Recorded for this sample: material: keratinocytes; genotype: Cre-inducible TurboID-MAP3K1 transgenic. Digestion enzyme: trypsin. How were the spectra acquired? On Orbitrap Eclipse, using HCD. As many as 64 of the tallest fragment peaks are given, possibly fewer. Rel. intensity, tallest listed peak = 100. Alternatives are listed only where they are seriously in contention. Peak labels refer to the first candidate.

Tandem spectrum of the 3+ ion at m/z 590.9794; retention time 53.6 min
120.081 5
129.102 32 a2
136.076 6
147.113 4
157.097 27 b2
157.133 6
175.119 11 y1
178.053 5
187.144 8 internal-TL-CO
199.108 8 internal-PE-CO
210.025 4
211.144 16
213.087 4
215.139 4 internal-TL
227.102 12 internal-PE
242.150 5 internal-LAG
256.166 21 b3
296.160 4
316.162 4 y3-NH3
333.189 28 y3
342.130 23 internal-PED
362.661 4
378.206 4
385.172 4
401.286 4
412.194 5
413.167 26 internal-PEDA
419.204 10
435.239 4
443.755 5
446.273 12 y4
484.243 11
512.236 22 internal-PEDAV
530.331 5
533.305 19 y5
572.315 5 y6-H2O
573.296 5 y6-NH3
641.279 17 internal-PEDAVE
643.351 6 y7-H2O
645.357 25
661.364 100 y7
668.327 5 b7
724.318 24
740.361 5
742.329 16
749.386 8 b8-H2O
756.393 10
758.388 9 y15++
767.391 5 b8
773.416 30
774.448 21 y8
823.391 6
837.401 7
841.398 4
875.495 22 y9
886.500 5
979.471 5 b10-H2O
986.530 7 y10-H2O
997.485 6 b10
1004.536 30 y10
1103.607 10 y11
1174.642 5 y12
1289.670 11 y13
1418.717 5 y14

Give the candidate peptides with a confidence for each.
GVVPEDAVETLAGSLGTR [very strong]